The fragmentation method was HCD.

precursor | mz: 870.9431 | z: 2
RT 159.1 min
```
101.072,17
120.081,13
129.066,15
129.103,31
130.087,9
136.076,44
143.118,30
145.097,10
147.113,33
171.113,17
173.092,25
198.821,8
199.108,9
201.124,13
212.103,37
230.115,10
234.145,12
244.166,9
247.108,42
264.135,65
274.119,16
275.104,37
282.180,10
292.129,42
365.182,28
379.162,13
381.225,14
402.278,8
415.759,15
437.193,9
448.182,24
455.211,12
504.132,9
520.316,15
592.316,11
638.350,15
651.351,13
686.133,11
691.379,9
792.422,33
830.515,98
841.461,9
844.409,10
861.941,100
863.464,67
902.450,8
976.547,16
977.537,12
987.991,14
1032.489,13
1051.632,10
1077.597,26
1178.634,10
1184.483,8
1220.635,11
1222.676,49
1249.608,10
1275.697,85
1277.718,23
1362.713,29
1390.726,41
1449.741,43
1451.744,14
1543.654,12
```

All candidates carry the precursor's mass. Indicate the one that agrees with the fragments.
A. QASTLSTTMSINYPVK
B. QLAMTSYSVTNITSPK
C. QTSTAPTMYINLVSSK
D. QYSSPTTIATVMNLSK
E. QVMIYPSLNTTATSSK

Answer: D, QYSSPTTIATVMNLSK. How many b and y ions match? 1 for A, 2 for B, 3 for C, 15 for D and 2 for E.

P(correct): 99%
Annotated peaks: {"y_1": 147.11, "y_2": 234.15, "y_5": 592.32, "y_6": 691.38, "y_7": 792.42, "y_8": 863.46, "y_9": 976.55, "y_10": 1077.60, "y_11": 1178.63, "y_12": 1275.70, "y_12²⁺": 638.35, "y_13": 1362.71, "y_14": 1449.74, "b_2": 292.13, "b_3": 379.16, "y_1-H2O": 129.10, "y_1-NH3": 130.09, "b_2-H2O": 274.12, "b_2-NH3": 275.10, "b_4-H2O": 448.18, "b_10-H2O": 1032.49, "a_1": 101.07, "a_2": 264.14, "precursor-H2O²⁺": 861.94, "internal AT-CO": 145.10, "internal PT-CO": 171.11, "internal AT": 173.09, "internal PT": 199.11, "internal TV": 201.12, "Y immonium": 136.08}